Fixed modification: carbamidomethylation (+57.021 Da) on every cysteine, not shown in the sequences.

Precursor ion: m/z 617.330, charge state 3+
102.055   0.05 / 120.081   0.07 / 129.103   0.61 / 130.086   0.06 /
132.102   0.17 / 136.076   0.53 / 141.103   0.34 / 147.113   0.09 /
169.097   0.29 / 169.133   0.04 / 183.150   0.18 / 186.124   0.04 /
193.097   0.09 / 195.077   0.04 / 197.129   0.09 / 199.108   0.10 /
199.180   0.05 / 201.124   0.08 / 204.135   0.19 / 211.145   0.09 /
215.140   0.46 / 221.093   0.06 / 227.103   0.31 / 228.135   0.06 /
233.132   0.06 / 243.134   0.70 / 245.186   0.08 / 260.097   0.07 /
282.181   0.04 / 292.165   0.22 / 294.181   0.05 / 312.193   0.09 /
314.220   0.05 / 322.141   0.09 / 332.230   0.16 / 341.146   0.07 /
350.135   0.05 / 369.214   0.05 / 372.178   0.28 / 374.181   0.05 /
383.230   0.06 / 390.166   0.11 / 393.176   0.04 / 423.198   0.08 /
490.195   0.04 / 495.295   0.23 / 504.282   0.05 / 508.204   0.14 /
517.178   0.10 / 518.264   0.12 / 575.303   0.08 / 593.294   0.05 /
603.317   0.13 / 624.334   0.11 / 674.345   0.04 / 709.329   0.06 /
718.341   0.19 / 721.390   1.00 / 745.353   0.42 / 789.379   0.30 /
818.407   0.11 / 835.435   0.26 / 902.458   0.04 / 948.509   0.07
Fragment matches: 147.113 (y1), 204.135 (y2), 332.230 (y3), 495.295 (y4), 624.334 (y5), 721.390 (y6), 835.435 (y7), 948.509 (y8), 169.097 (b2), 282.181 (b3), 383.230 (b4), 603.317 (b6), 789.379 (b8), 902.458 (b9), 129.103 (y1-H2O), 130.086 (y1-NH3), 186.124 (y2-H2O), 314.220 (y3-H2O), 818.407 (y7-NH3), 141.103 (a2), 183.150 (internal-PI-CO), 193.097 (internal-GY-CO), 197.129 (internal-IT-H2O), 199.108 (internal-PE-CO), 211.145 (internal-PI), 215.140 (internal-IT), 221.093 (internal-GY), 227.103 (internal-PE), 228.135 (internal-LN), 292.165 (internal-YK), 294.181 (internal-PIT-H2O), 312.193 (internal-PIT), 322.141 (internal-TGY), 341.146 (internal-NPE), 350.135 (internal-YAD), 369.214 (internal-PITG), 390.166 (internal-PEY), 393.176 (internal-TGYA), 518.264 (internal-PEYK), 102.055 (imm(E)), 136.076 (imm(Y))
Top hit: APITGYADLLNPEYKGK
Probability correct: 0.99
Calculated mass: 1848.9622 Da; Explained intensity: 71%; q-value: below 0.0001; Source protein: ABC transporter, solute-binding protein (FUT82_08720, A0A0B7GSH4); Protein positions: 139-155; Precursor neutral mass: 1848.968 Da; Order not shown by the fragments: A1-P2, G5-Y6, A7-D8

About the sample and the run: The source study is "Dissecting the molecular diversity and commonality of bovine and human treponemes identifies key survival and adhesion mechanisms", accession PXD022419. Sample conditions: material: cell pellet. Peptides were produced with trypsin as the protease. Data were collected on Q Exactive.